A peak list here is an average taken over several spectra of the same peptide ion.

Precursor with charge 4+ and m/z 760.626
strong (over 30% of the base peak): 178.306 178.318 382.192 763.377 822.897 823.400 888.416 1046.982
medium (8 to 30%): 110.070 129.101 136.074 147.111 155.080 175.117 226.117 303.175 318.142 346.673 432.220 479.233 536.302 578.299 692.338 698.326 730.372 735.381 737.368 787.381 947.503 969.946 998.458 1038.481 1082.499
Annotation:
mz,ion
175.117,y1
303.175,y2
432.220,y3
787.381,y13++
822.897,y14++
888.416,y15++
969.946,y16++
998.458,y17++
1046.982,y18++
1082.499,y19++
479.233,b4
578.299,b5
692.338,b6
346.673,b6++
763.377,b7
382.192,b7++
947.503,b9
1038.481,y18-NH3++
735.381,a7
155.080,internal-PG
226.117,internal-APG
318.142,internal-PGY
110.070,immonium H
136.074,immonium Y
823.400,y14++ 13C
Proposed peptides:
1) HNINVNAIAPGYMATNNTQQLRADEQR, 0.99
Modifications: none; Calculated monoisotopic mass: 3038.4741 Da; Backbone bonds with an ion: 14 of 26; Residues the ladder does not order: H1-N4, T15-D24

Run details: organism=Escherichia coli. Fragmentation method: HCD.